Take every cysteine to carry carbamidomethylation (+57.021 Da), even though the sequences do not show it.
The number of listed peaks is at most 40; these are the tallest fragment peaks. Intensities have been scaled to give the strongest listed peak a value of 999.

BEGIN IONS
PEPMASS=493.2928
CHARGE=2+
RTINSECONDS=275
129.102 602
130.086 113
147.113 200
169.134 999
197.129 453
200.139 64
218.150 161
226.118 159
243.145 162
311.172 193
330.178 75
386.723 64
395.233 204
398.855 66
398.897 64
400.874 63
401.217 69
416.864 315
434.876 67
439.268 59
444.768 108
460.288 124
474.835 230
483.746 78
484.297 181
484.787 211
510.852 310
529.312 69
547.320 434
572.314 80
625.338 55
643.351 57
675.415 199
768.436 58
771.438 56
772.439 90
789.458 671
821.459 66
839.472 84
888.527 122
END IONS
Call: PVNKSGGKAK [99%]
Modifications: none
Calculated mass: 984.5716 Da
From protein: Small ribosomal subunit protein eS25 (RPS25, P62851)
Position in protein: 22-31
Observed mass: 984.571 Da
Fragment assignments:
- y_1-H2O, 129.102
- y_1-NH3, 130.086
- y_1, 147.113
- a_2, 169.134
- b_2, 197.129
- y_2-H2O, 200.139
- y_2, 218.150
- internal NK, 243.145
- b_3, 311.172
- internal NKS, 330.178
- y_8-NH3(2+), 386.723
- y_8(2+), 395.233
- b_4, 439.268
- y_9(2+), 444.768
- y_5, 460.288
- y_6-H2O, 529.312
- y_6, 547.320
- y_7, 675.415
- b_8, 768.436
- y_8-NH3, 772.439
- y_8, 789.458
- b_9-H2O, 821.459
- b_9, 839.472
- y_9, 888.527

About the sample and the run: The sample was sourced from Homo sapiens. Sample conditions: strain: HCT116; material: cells; extract: HLA class I bound peptides (immunoprecipitation); method: Q Exactive. Fragmentation technique: HCD.